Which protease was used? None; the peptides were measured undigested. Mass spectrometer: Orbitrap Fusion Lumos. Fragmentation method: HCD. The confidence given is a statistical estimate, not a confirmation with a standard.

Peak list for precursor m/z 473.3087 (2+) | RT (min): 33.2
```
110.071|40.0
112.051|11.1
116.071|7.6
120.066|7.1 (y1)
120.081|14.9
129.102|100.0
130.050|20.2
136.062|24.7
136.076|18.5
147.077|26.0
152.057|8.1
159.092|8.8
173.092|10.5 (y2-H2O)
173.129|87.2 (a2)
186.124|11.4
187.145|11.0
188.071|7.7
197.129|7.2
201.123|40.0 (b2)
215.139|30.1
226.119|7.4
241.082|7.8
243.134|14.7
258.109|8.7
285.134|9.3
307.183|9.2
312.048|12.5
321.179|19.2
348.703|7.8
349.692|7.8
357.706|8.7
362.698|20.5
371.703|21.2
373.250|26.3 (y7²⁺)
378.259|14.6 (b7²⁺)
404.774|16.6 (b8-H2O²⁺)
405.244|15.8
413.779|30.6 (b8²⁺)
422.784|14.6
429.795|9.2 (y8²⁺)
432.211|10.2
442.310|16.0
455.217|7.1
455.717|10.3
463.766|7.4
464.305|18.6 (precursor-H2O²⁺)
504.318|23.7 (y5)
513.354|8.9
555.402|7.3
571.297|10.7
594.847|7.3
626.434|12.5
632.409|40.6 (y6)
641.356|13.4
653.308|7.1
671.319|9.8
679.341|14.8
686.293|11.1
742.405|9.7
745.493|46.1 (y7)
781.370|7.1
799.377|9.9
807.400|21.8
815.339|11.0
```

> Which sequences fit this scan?
1. SLIKKGKAT [99%]

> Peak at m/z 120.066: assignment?
The ion y1 accounts for m/z 120.066: the last residue (T), charge 1+.